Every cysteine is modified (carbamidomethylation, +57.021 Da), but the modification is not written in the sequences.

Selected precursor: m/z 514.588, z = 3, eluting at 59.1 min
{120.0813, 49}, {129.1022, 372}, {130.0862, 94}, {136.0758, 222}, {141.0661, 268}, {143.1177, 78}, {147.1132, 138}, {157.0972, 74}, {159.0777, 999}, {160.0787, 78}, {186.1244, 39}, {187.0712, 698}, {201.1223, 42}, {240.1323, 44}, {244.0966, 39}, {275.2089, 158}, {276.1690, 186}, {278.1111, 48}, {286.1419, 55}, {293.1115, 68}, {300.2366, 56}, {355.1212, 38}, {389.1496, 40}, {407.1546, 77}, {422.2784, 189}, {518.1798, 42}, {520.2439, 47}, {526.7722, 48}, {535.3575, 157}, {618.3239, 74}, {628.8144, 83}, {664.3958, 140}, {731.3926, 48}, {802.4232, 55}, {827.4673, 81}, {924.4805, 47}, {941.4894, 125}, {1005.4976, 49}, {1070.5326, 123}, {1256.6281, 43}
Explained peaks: y1 = 147.1132 | y2 = 275.2089 | y3 = 422.2784 | y4 = 535.3575 | y5 = 664.3958 | y6 = 827.4673 | y8 = 1070.5326 | y10 = 1256.6281 | y10 2+ = 628.8144 | b2 = 187.0712 | b3 = 286.1419 | y1-H2O = 129.1022 | y1-NH3 = 130.0862 | y7-NH3 = 924.4805 | y8-H2O 2+ = 526.7722 | a2 = 159.0777 | int(VG) = 157.0972 | int(FK) = 276.1690 | int(YE) = 293.1115 | int(ENY-H2O) = 389.1496 | int(ENY) = 407.1546 | int(NYEI) = 520.2439 | imm(F) = 120.0813 | imm(Y) = 136.0758
Possible peptides:
  DAVGEENYEIFKK	99%
Molecular formula: C69H104N16O24 | Monoisotopic mass: 1540.7409 Da | Share of listed intensity explained: 79% | Bonds covered: 9 of 12 | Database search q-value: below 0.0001 | Source protein: Lysine--tRNA ligase (lysS, Q04LI2) | Protein positions: 97-109

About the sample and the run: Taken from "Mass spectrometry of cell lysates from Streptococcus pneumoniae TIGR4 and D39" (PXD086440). The study's record names Streptococcus pneumoniae TIGR4 and Streptococcus pneumoniae D39. Recorded for this sample: strain: TIGR4; genotype: wild type; material: cell lysate; extract: size-exclusion fractions 4-5, >10 kDa, SDS-PAGE band. For digestion, trypsin was used. The measurements were made on Q Exactive HF.